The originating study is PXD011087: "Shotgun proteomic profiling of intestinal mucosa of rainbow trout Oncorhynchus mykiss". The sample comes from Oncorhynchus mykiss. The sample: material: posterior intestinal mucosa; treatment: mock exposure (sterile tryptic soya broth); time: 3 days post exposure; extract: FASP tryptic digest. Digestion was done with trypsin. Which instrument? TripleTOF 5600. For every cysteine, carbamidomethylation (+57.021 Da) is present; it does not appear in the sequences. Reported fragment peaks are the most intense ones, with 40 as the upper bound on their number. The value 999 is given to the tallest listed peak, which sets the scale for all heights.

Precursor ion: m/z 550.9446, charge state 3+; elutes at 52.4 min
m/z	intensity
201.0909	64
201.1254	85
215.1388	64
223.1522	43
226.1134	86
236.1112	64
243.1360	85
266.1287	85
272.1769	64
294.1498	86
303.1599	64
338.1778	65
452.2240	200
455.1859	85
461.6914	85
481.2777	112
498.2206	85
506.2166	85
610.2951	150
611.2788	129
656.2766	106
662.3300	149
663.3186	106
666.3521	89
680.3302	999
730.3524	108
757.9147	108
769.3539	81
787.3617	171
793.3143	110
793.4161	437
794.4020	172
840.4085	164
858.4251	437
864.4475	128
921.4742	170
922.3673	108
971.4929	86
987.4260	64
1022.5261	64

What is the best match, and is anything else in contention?
1) GHAYSLTGAIEVNYR (99%)

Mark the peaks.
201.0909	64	none
201.1254	85	none
215.1388	64	int LT
223.1522	43	none
226.1134	86	none
236.1112	64	none
243.1360	85	none
266.1287	85	b3
272.1769	64	none
294.1498	86	none
303.1599	64	none
338.1778	65	y2
452.2240	200	y3
455.1859	85	none
461.6914	85	none
481.2777	112	none
498.2206	85	none
506.2166	85	none
610.2951	150	none
611.2788	129	none
656.2766	106	none
662.3300	149	y5-18
663.3186	106	y5-17
666.3521	89	none
680.3302	999	y5
730.3524	108	b7
757.9147	108	none
769.3539	81	b8-18
787.3617	171	b8
793.3143	110	none
793.4161	437	y6
794.4020	172	none
840.4085	164	b9-18
858.4251	437	b9
864.4475	128	y7
921.4742	170	y8
922.3673	108	none
971.4929	86	b10
987.4260	64	none
1022.5261	64	y9

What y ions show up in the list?
y2, y3, y5, y6, y7, y8 and y9.

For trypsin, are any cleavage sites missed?
None.

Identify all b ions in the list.
b3, b7, b8, b9 and b10.

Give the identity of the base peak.
The peak at m/z 680.3302 is y5: the last 5 residues (EVNYR), charge 1+.